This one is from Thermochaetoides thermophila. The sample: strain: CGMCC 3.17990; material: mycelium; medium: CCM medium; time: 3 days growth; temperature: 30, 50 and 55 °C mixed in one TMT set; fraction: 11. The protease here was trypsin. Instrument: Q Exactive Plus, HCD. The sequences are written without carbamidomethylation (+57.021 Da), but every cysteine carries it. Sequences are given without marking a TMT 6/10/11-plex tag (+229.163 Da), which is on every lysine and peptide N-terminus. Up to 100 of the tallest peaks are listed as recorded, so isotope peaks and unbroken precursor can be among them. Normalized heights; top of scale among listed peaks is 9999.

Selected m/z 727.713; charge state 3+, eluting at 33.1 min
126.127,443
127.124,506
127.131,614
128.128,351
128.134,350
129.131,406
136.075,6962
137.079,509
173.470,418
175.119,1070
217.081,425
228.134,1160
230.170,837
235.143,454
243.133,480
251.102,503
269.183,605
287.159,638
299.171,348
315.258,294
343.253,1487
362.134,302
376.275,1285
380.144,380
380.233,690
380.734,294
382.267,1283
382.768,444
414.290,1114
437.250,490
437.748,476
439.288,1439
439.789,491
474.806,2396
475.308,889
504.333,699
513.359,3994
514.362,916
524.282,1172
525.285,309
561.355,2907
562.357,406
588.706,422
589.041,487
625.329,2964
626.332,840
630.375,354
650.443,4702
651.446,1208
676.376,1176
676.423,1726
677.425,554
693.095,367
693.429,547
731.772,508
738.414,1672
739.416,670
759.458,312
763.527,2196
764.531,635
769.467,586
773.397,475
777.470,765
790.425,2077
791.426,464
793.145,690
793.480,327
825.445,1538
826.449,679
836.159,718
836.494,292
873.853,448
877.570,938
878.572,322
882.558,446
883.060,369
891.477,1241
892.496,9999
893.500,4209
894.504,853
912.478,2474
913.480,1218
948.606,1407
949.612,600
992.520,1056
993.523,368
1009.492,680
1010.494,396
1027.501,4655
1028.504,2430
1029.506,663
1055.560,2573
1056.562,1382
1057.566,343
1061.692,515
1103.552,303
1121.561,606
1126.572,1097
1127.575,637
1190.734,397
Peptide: LAVYTDYVDSSLTSYVR
Certainty: 0.99
Elemental formula: C96[13C]4H154N21[15N]O32 | Calculated monoisotopic mass: 2180.1204 Da | Matched intensity: 60% | Precursor neutral mass: 2180.117 Da | Stretches of unproven order: Y15-V16
Annotation: reporter (126.127) | reporter (127.124) | reporter (127.131) | reporter (128.128) | reporter (128.134) | reporter (129.131) | immonium Y (136.075) | immonium Y+i (137.079) | y1 (175.119) | int TD (217.081) | cleaved tag (230.170) | int SY (251.102) | a1 (315.258) | b1 (343.253) | int YTD-18 (362.134) | int YTD (380.144) | b2 (414.290) | y3 (437.250) | b3 (513.359) | b3+i (514.362) | y4 (524.282) | y4+i (525.285) | y5 (625.329) | y5+i (626.332) | b4 (676.423) | b4+i (677.425) | y6 (738.414) | y6+i (739.416) | b5-18 (759.458) | b5 (777.470) | y7 (825.445) | y7+i (826.449) | b6 (892.496) | b6+i (893.500) | b6+2i (894.504) | y8 (912.478) | y8+i (913.480) | y9-18 (1009.492) | y9-18+i (1010.494) | y9 (1027.501) | y9+i (1028.504) | y9+2i (1029.506) | b7 (1055.560) | b7+i (1056.562) | b7+2i (1057.566) | y10 (1126.572) | y10+i (1127.575)